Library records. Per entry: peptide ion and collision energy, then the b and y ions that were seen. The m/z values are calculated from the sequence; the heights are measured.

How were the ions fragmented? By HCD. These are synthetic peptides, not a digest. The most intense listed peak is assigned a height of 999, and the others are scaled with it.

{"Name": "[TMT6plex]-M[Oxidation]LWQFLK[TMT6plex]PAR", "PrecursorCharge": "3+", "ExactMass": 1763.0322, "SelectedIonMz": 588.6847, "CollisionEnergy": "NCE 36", "mz_values": [175.119, 246.156, 343.209, 350.737, 377.206, 407.279, 480.813, 490.290, 544.843, 637.882, 676.369, 694.424, 700.467, 711.423, 795.468, 813.551, 951.496, 960.619, 1064.580, 1088.678, 1274.757, 1387.841], "intensity_values": [999, 20, 659, 100, 140, 140, 160, 200, 180, 400, 120, 539, 200, 280, 100, 180, 40, 220, 20, 180, 40, 120], "ion": ["y1", "y2", "y3", "y4²⁺", "b1", "y5²⁺", "y6²⁺", "b2", "y7²⁺", "y8²⁺", "b3", "y9²⁺", "y4", "b7²⁺", "b9²⁺", "y5", "b5", "y6", "b6", "y7", "y8", "y9"]}

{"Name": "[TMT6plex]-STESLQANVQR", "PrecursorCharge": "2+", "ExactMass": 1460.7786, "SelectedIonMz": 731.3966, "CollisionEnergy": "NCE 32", "mz_values": [175.119, 303.178, 317.202, 402.246, 418.250, 516.289, 522.775, 547.292, 587.326, 634.325, 715.385, 747.409, 828.469, 875.467, 915.501, 946.504, 1044.543, 1060.547, 1145.591, 1159.616, 1287.674], "intensity_values": [999, 170, 559, 110, 240, 120, 20, 589, 210, 390, 180, 340, 110, 310, 300, 210, 120, 250, 200, 190, 200], "ion": ["y1", "y2", "b1", "y3", "b2", "y4", "y9²⁺", "b3", "y5", "b4", "y6", "b5", "y7", "b6", "y8", "b7", "y9", "b8", "y10", "b9", "b10"]}

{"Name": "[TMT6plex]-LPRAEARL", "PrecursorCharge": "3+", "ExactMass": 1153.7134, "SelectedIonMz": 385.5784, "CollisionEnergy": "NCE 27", "mz_values": [132.102, 298.708, 343.254, 359.240, 398.748, 406.741, 434.266, 488.283, 559.320], "intensity_values": [154, 538, 999, 692, 845, 384, 230, 307, 461], "ion": ["y1", "b3²⁺", "b1", "y3", "b5²⁺", "y7²⁺", "b6²⁺", "y4", "y5"]}

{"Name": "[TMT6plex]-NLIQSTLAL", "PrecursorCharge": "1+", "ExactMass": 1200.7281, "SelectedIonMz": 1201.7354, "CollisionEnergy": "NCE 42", "mz_values": [316.223, 344.213, 457.297, 570.381, 698.440, 785.472, 858.529, 886.520], "intensity_values": [210, 999, 609, 230, 130, 50, 20, 10], "ion": ["y3", "b1", "b2", "b3", "b4", "b5", "y8", "b6"]}

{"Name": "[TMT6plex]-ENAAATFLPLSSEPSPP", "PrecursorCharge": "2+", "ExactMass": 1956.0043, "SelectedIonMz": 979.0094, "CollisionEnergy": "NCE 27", "mz_values": [116.071, 213.123, 300.155, 397.208, 526.251, 544.293, 615.330, 686.367, 700.315, 787.415, 910.452, 934.483, 1023.536, 1047.567, 1257.704, 1344.736, 1431.768, 1560.811, 1744.896], "intensity_values": [20, 999, 30, 280, 20, 20, 40, 50, 10, 70, 90, 140, 20, 450, 50, 30, 20, 200, 60], "ion": ["y1", "y2", "y3", "y4", "y5", "b3", "b4", "b5", "y7", "b6", "y9", "b7", "y10", "b8", "b10", "b11", "b12", "b13", "b15"]}

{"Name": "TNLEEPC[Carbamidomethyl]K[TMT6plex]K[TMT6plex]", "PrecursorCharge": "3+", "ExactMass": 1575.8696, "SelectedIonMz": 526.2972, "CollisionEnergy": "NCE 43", "mz_values": [216.098, 329.182, 367.270, 376.276, 447.286, 495.812, 560.333, 624.855, 681.397, 733.534, 738.418, 990.617], "intensity_values": [539, 60, 60, 160, 120, 999, 210, 190, 80, 20, 20, 20], "ion": ["b2", "b3", "y2²⁺", "y1", "y3²⁺", "y4²⁺", "y5²⁺", "y6²⁺", "y7²⁺", "y2", "y8²⁺", "y4"]}

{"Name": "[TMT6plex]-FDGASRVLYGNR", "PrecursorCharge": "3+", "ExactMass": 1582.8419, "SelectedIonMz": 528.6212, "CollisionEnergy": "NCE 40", "mz_values": [175.119, 289.162, 346.183, 377.239, 432.232, 439.254, 481.766, 482.770, 492.266, 509.247, 518.288, 538.309, 546.799, 549.287, 604.313, 619.840, 620.324, 622.331, 648.351, 705.372, 707.356, 721.399, 863.457], "intensity_values": [739, 50, 330, 120, 380, 60, 120, 30, 529, 659, 20, 380, 999, 400, 150, 120, 509, 669, 180, 250, 200, 490, 10], "ion": ["y1", "y2", "y3", "b1", "b6²⁺", "y7²⁺", "b7²⁺", "y8²⁺", "b2", "y4", "y9²⁺", "b8²⁺", "y10²⁺", "b3", "y11²⁺", "b9²⁺", "b4", "y5", "b10²⁺", "b11²⁺", "b5", "y6", "b6"]}